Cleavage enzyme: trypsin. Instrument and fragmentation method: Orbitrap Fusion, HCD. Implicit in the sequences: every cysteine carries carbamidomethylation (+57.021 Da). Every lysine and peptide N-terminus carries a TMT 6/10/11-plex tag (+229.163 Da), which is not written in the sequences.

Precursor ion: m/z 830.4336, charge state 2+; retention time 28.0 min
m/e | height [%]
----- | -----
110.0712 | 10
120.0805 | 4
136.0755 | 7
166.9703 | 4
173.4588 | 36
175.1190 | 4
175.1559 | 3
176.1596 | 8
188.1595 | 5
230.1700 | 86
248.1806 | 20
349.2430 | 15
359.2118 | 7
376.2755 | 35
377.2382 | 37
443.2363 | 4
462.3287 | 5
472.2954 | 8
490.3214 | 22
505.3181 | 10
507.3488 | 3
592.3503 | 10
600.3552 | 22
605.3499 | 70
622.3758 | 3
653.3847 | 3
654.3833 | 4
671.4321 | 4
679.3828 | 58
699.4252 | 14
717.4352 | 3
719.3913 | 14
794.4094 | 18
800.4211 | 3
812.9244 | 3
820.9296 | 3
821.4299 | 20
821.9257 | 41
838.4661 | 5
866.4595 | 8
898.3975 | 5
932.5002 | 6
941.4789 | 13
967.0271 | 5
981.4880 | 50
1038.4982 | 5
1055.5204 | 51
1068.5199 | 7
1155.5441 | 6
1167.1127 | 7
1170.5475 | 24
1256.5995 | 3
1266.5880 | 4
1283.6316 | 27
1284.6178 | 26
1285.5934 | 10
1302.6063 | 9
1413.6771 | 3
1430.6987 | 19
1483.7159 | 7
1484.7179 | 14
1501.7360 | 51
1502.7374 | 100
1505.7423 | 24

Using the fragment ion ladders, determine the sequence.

A neutral mass of 1658.853 Da follows from the precursor at m/z 830.4336 with charge 2+.

y series, C-terminal residue first, counted from water plus a proton (19.018):
y1 376.2755: +357.2577 = K(+229.16)
y2 505.3181: +129.0426 = E
y3 592.3503: +87.0322 = S
y4 679.3828: +87.0325 = S
y5 794.4094: +115.0266 = D
y6 941.4789: +147.0695 = F
y7 1055.5204: +114.0415 = N
y8 1170.5475: +115.0271 = D
y9 1283.6316: +113.0841 = L/I
Interval from the last y ion to the full peptide (MH+): 376.23 = F with the terminal +229.16

We read the b series from the N-terminus, starting from a proton (1.007):
b1 377.2382: +376.2309 = F with the terminal +229.16
b2 490.3214: +113.0832 = L/I
b3 605.3499: +115.0285 = D
b4 719.3913: +114.0414 = N
b5 866.4595: +147.0682 = F
b6 981.4880: +115.0285 = D
b7 1068.5199: +87.0319 = S
b8 1155.5441: +87.0242 = S
Taking water and the last b ion from MH+ leaves 486.31 = a gap, perhaps E + K(+229.16)

We match the spectrum to FLDNFDSSEK, calculated mass 1658.856 Da. Caveat: nothing in these steps tells L from I.

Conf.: 0.99
Labelled peaks: {"376.2755": "y1 +K", "505.3181": "y2 +E", "592.3503": "y3 +S", "679.3828": "y4 +S", "794.4094": "y5 +D", "941.4789": "y6 +F", "1055.5204": "y7 +N", "1170.5475": "y8 +D", "1283.6316": "y9 +L", "377.2382": "b1 +F", "490.3214": "b2 +L", "605.3499": "b3 +D", "719.3913": "b4 +N", "866.4595": "b5 +F", "981.4880": "b6 +D", "1068.5199": "b7 +S", "1155.5441": "b8 +S", "1038.4982": "y7-17", "1266.5880": "b9-18", "349.2430": "a1", "462.3287": "a2", "838.4661": "a5", "821.4299": "precursor-18(2+)", "821.9257": "precursor-17(2+)", "120.0805": "Imm-F", "230.1700": "intact tag"}